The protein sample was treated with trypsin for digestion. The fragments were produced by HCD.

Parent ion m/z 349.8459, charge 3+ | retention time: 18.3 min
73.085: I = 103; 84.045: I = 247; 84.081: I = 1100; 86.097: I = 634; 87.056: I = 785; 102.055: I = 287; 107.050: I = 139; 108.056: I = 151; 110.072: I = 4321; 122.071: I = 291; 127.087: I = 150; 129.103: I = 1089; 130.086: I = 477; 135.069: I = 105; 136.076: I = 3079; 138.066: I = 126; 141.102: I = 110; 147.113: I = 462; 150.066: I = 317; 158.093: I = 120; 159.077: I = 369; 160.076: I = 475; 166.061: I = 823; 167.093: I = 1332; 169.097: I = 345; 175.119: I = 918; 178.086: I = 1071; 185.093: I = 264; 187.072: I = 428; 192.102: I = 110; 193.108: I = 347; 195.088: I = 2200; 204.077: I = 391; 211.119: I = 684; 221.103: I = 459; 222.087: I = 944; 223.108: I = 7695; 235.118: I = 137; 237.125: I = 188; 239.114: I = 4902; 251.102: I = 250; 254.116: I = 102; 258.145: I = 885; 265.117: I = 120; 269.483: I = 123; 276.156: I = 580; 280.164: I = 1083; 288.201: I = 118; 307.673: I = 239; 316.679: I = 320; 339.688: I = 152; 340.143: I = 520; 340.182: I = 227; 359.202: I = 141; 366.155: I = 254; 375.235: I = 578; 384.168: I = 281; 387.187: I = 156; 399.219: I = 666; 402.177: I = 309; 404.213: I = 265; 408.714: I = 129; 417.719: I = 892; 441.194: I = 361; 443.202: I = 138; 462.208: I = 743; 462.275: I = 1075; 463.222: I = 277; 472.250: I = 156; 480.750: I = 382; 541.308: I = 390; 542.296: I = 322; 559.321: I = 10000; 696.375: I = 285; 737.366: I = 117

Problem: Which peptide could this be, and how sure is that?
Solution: SYTHPSSLR
Reliability: 0.99
Alternatives: none

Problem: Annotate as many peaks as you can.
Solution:
  175.12 y1
  288.20 y2
  375.24 y3
  462.28 y4
  559.32 y5
  280.16 y5++
  696.38 y6
  399.22 y7++
  480.75 y8++
  251.10 b2
  158.09 y1-NH3
  541.31 y5-H2O
  542.30 y5-NH3
  339.69 y6-H2O++
  340.18 y6-NH3++
  223.11 a2
  185.09 internal PS
  211.12 internal TH-CO
  221.10 internal TH-H2O
  235.12 internal HP
  237.13 internal YT-CO
  239.11 internal TH
  265.12 internal YT
  384.17 internal YTH-H2O
  402.18 internal YTH
  86.10 immonium L/I
  110.07 immonium H
  136.08 immonium Y

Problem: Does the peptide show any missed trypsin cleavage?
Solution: No missed sites.